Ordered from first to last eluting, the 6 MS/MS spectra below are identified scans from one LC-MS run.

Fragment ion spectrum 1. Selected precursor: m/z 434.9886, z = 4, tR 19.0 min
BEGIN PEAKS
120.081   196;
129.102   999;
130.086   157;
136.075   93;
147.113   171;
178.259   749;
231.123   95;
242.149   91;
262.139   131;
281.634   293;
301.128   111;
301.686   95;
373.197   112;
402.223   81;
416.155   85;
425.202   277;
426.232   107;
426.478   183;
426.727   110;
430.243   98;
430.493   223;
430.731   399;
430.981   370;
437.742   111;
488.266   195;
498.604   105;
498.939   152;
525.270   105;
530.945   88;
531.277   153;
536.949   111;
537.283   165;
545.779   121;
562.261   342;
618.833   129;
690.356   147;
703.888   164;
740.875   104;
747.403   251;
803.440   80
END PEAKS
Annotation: y1 = 147.113, y2 = 262.139, y3 = 425.202, y4 = 562.261, y4 2+ = 281.634, y5 = 690.356, y6 = 803.440, y6 2+ = 402.223, y7 2+ = 437.742, y8 2+ = 488.266, y9 2+ = 545.779, y12 2+ = 740.875, y13 3+ = 536.949, b2 2+ = 129.102, b13 3+ = 530.945, y1-NH3 = 130.086, b4-NH3 2+ = 242.149, b6-NH3 2+ = 373.197, precursor-NH3 4+ = 430.731, internal-HY = 301.128, internal-HYD = 416.155, imm(F) = 120.081, imm(Y) = 136.075, precursor-NH3 4+ M+1 = 430.981, b13 3+ M+1 = 531.277, y13 3+ M+1 = 537.283
Top hit: KKKDFDTALKHYDK
Reliability: 99%
Alternatives: none
Precursor error: -0.2 ppm

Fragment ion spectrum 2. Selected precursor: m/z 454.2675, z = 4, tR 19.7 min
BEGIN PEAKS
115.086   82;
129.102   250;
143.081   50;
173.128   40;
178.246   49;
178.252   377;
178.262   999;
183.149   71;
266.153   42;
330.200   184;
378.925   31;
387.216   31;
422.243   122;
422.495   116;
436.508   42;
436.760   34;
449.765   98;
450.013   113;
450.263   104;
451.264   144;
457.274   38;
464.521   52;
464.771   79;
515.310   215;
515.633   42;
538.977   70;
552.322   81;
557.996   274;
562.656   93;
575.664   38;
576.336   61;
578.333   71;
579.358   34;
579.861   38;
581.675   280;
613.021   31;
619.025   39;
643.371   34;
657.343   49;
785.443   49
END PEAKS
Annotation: y5 2+ = 330.200, y7 2+ = 451.264, y8 2+ = 515.310, y9 2+ = 579.358, y13 3+ = 557.996, y14 3+ = 581.675, y14 4+ = 436.508, b2 = 143.081, b6 = 657.343, b7 = 785.443, b8 2+ = 457.274, b10 2+ = 578.333, y1-H2O = 129.102, a2 = 115.086, precursor-H2O 4+ = 449.765, precursor-NH3 4+ = 450.013, y14 4+ M+1 = 436.760, precursor-NH3 4+ M+1 = 450.263, y9 2+ M+1 = 579.861
Top hit: AATRWAKKIEARERK
Reliability: 90%
Alternatives: none
Precursor error: -1.4 ppm

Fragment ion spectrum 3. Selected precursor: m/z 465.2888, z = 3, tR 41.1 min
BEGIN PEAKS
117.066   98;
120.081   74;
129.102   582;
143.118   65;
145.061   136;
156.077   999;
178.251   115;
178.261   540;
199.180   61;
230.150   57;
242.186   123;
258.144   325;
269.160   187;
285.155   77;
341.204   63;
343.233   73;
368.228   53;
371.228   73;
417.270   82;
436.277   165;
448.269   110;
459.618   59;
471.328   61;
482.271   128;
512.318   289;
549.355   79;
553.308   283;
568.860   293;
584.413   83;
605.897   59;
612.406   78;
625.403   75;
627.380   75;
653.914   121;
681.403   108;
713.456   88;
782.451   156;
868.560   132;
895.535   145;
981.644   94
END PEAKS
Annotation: y1 = 156.077, y2 = 269.160, y3 = 368.228, y4 = 482.271, y5 = 553.308, y6 = 681.403, y6 2+ = 341.204, y7 = 782.451, y8 = 895.535, y8 2+ = 448.269, y9 2+ = 512.318, y10 2+ = 568.860, y11 2+ = 625.403, y11 3+ = 417.270, y12 2+ = 653.914, y12 3+ = 436.277, b2 = 145.061, b3 = 258.144, b4 = 371.228, b6 = 612.406, b7 = 713.456, a2 = 117.066, a3 = 230.150, a4 = 343.233, a6 = 584.413, precursor-NH3 3+ = 459.618, internal-LK = 242.186, internal-ANV = 285.155, internal-KLTK = 471.328
Top hit: SGLLKLTKANVIH
Reliability: 99%
Alternatives: none
Precursor error: -0.5 ppm

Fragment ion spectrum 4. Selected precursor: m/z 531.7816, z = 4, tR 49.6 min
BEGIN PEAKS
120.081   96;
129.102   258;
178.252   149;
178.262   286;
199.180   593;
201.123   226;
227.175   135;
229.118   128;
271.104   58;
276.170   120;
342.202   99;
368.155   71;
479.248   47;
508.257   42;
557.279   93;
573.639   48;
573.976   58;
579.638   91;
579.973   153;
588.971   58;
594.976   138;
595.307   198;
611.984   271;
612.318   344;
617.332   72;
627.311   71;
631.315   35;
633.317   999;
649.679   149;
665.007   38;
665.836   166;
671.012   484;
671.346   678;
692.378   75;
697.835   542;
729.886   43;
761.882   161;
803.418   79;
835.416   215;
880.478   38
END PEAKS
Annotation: y2 = 271.104, y3 = 368.155, y11 2+ = 697.835, y12 2+ = 761.882, y12 3+ = 508.257, y13 2+ = 835.416, y13 3+ = 557.279, y14 3+ = 594.976, y15 3+ = 633.317, y16 3+ = 671.012, b2 = 227.175, b3 = 342.202, y11-CH4SO 2+ = 665.836, y12-CH4SO 2+ = 729.886, y13-CH4SO 2+ = 803.418, a2 = 199.180, internal-ID-CO = 201.123, internal-ID = 229.118, internal-FK = 276.170, imm(F) = 120.081, y14 3+ M+1 = 595.307, y16 3+ M+1 = 671.346
Top hit: IIDIFKPVRKHFDM(+15.99)PHD
Reliability: 99%
Alternatives: none
Precursor error: -0.6 ppm

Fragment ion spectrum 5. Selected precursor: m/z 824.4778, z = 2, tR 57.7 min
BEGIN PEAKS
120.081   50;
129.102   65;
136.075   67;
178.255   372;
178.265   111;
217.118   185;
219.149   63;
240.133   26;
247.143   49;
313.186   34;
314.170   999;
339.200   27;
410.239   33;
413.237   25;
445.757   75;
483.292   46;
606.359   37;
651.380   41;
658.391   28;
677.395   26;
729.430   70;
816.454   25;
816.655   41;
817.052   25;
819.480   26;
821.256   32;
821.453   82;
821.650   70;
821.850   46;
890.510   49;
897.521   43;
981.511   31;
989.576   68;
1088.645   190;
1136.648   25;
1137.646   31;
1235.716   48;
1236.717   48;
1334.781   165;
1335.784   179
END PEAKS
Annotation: y2 = 217.118, y3 = 314.170, y4 = 413.237, b2 = 247.143, b6 = 658.391, b7 = 729.430, b9 = 897.521, b12 = 1136.648, b13 = 1235.716, b14 = 1334.781, a2 = 219.149, internal-APA = 240.133, internal-PSK = 313.186, internal-VAPA = 339.200, internal-PSKVA = 483.292, imm(F) = 120.081, b12 M+1 = 1137.646, b13 M+1 = 1236.717, b14 M+1 = 1335.784
Top hit: FVPSKVAPAPAAVVPPT
Reliability: 99%
Alternatives: none
Precursor error: +0.9 ppm

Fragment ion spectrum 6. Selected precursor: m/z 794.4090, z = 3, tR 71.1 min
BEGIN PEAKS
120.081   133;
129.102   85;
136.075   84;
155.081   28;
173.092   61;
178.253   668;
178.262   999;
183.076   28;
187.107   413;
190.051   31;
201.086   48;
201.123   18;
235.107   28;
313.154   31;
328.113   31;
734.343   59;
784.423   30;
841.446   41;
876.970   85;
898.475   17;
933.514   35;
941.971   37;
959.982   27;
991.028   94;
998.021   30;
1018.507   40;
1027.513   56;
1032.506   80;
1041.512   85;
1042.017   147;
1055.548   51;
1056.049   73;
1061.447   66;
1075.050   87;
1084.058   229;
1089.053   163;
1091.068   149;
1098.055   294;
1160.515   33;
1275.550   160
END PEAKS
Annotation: y2 = 187.107, y14 2+ = 841.446, y15 2+ = 876.970, y16 2+ = 933.514, y17 2+ = 991.028, y18 2+ = 1055.548, y19 2+ = 1091.068, b2 = 201.086, b17 2+ = 959.982, b18 2+ = 1041.512, b19 2+ = 1098.055, b2-H2O = 183.076, b18-H2O 2+ = 1032.506, b19-H2O 2+ = 1089.053, a2 = 173.092, imm(Y) = 136.075, b18 2+ M+1 = 1042.017, y18 2+ M+1 = 1056.049
Top hit: EAAEDIAYQLSRSRNITYLPA
Reliability: 90%
Alternatives: none
Precursor error: +1.2 ppm

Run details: Material from Homo sapiens was analysed. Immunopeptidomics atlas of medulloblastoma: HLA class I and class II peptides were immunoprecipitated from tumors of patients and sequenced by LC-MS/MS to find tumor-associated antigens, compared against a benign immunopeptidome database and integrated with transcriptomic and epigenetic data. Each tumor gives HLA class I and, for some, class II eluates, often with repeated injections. Sample conditions: material: brain tumor tissue; clinical group: medulloblastoma; extract: HLA class II immunoprecipitation (Tü39 and L243). Protease: none. Instrument: Orbitrap Fusion Lumos (fragmentation by HCD).